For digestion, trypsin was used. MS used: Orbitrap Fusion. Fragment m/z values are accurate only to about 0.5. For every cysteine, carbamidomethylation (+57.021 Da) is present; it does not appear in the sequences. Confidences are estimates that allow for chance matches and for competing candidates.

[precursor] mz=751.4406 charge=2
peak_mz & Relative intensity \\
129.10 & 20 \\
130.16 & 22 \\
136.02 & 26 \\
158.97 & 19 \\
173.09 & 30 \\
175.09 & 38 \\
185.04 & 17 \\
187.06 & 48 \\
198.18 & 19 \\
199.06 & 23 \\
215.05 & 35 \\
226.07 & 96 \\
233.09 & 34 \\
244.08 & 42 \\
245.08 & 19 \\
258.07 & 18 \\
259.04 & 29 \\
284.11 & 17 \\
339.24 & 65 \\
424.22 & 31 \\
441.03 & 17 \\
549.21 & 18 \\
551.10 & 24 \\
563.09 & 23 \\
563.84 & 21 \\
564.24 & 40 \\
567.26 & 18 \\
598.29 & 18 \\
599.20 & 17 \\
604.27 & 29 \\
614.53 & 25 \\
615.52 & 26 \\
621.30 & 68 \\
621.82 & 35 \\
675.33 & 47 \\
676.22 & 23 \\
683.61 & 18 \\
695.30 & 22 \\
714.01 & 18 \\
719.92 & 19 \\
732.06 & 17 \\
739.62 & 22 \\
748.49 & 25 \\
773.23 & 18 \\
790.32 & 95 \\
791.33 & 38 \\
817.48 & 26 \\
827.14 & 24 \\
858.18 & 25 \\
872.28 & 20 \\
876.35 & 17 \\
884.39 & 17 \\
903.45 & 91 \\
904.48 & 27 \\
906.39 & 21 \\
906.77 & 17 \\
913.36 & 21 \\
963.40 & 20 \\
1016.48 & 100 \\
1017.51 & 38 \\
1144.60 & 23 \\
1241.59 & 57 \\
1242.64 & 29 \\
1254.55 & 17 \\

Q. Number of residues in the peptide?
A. The peptide is 13 residues long.

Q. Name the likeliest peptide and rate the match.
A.
1. IFPQLIDASTLKR | confident, 99%

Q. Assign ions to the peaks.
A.
- y1, 175.09
- y5, 604.27
- y6, 675.33
- y7, 790.32
- y8, 903.45
- y9, 1016.48
- y10, 1144.60
- y11, 1241.59
- y11^2, 621.30
- b6-NH3, 695.30
- a2, 233.09
- y6 iso1, 676.22
- y7 iso1, 791.33
- y8 iso1, 904.48
- y9 iso1, 1017.51
- y11 iso1, 1242.64

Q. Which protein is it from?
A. 3-isopropylmalate dehydrogenase (leuB, Q10WI3), residues 111 to 123.

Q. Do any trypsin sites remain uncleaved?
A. Count: 1. Location: after K12.

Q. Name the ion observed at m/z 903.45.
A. Peak m/z 903.45 -> y8: the last 8 residues (IDASTLKR), charge 1+.

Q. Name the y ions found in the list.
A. y1, y5, y6, y7, y8, y9, y10 and y11.